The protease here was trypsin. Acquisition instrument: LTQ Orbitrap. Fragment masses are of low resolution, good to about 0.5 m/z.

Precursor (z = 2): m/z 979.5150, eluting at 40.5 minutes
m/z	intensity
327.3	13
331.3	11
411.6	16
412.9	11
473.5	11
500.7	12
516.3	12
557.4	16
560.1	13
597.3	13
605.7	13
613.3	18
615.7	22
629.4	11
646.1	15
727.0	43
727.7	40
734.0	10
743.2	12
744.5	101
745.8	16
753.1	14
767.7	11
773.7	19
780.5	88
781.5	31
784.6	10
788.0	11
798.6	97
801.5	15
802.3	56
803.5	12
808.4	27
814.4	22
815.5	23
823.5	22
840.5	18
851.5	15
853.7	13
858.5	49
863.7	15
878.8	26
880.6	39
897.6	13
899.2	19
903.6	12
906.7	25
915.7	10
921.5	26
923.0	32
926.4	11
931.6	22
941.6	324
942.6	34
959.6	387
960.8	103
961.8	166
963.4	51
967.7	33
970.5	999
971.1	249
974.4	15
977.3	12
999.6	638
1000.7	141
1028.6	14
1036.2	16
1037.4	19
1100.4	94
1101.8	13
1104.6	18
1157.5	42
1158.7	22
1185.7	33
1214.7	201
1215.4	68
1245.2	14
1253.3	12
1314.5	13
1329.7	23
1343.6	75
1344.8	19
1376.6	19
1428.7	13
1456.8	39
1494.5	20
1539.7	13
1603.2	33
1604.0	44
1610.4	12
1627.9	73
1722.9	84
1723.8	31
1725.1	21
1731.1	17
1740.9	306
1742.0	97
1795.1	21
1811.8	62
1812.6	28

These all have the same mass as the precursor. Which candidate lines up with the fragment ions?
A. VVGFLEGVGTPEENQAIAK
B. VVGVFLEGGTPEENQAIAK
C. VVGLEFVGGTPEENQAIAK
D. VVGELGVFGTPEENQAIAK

B - VVGVFLEGGTPEENQAIAK.

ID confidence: 99%
Assignments: 615.7 is b6+; 744.5 is b7+; 858.5 is b9+; 880.6 is y17++; 931.6 is a10+; 941.6 is b10-H2O+; 942.6 is b10-H2O+ iso1; 959.6 is b10+; 960.8 is b10+ iso1; 970.5 is precursor-H2O++; 999.6 is y9+; 1000.7 is y9+ iso1; 1100.4 is y10+; 1185.7 is b12+; 1214.7 is y12+; 1343.6 is y13+; 1344.8 is y13+ iso1; 1456.8 is y14+; 1604.0 is y15+; 1627.9 is b16+; 1722.9 is b17-H2O+; 1740.9 is b17+; 1742.0 is b17+ iso1; 1795.1 is b18-NH3+